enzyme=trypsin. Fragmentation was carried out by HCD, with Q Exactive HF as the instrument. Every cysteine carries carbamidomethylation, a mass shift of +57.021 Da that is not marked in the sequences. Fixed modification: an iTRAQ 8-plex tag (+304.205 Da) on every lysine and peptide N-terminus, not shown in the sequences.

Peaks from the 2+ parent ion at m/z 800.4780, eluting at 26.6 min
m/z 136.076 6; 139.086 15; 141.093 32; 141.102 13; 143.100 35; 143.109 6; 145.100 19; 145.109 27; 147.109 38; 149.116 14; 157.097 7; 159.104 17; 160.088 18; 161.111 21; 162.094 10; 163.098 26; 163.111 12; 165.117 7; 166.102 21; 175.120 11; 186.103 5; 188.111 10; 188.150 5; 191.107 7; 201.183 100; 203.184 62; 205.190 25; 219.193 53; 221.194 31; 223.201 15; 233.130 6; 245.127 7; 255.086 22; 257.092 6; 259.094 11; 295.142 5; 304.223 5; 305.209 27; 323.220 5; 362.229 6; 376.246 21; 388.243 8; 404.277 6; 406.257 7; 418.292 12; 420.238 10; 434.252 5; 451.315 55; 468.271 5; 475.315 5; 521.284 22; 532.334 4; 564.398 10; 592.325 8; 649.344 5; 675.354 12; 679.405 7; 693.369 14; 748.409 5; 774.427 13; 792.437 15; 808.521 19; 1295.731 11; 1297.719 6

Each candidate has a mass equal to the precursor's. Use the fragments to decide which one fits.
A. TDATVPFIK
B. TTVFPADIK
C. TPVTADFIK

Selected: A, TDATVPFIK. The b and y ion matches total 8 for A, 3 for B and 3 for C.

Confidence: very high
Fragment matches:
y1	451.315
y2	564.398
y4	808.521
b1	406.257
b2	521.284
b3	592.325
b4	693.369
b5	792.437
b4-H2O	675.354
b5-H2O	774.427
intact tag	305.209